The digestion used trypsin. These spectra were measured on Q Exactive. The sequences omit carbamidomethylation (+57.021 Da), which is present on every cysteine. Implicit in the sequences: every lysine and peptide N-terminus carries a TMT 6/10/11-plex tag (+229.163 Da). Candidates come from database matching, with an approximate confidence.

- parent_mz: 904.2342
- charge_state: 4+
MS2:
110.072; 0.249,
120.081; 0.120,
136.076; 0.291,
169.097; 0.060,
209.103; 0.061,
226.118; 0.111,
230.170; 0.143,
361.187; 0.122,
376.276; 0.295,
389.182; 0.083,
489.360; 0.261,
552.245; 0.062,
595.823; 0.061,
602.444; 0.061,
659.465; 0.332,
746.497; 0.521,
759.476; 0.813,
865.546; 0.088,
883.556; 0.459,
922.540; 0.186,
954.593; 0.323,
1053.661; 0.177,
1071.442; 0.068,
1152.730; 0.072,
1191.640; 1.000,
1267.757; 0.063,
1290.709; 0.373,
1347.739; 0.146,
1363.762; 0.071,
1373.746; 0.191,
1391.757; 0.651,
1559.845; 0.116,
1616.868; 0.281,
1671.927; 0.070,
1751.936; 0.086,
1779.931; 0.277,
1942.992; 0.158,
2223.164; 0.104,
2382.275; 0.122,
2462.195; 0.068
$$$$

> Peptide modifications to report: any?
No reportable modification.

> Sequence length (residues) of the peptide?
It has 27 residues.

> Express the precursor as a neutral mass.
M = (m/z − 1.00728) × 4 = 3612.908 Da.

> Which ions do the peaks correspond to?
| m/z | ion |
|---|---|
| 376.276 | y1 +K |
| 489.360 | y2 +L |
| 602.444 | y3 +I |
| 659.465 | y4 +G |
| 746.497 | y5 +S |
| 883.556 | y6 +H |
| 954.593 | y7 +A |
| 1053.661 | y8 +V |
| 1152.730 | y9 +V |
| 1267.757 | y10 +D |
| 1671.927 | y13 +FEQ |
| 2223.164 | y18 |
| 759.476 | b3 +KGD |
| 922.540 | b4 +Y |
| 1191.640 | b7 +PGD |
| 1290.709 | b8 +V |
| 1391.757 | b9 +T |
| 1559.845 | b11 +PA |
| 1616.868 | b12 +G |
| 1779.931 | b13 +Y |
| 1942.992 | b14 +Y |
| 2462.195 | b18 |
| 865.546 | y6-H2O |
| 1373.746 | b9-H2O |
| 1363.762 | a9 |
| 1751.936 | a13 |
| 169.097 | int(PA) |
| 209.103 | int(AH) |
| 226.118 | int(PAG) |
| 389.182 | int(PAGY) |
| 552.245 | int(PAGYY) |
| 110.072 | imm. H |
| 120.081 | imm. F |
| 136.076 | imm. Y |
| 230.170 | cleaved tag |

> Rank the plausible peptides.
- KGDYPGDVTPAGYYFEQDVVAHSGILK	99%

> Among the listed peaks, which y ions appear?
y1, y2, y3, y4, y5, y6, y7, y8, y9, y10, y13 and y18.

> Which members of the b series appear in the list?
b3, b4, b7, b8, b9, b11, b12, b13, b14 and b18.

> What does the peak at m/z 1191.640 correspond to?
Ion: b7. m/z: 1191.640. Corresponds to the first 7 residues (KGDYPGD), charge 1+.

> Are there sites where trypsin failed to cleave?
1 altogether: after K1.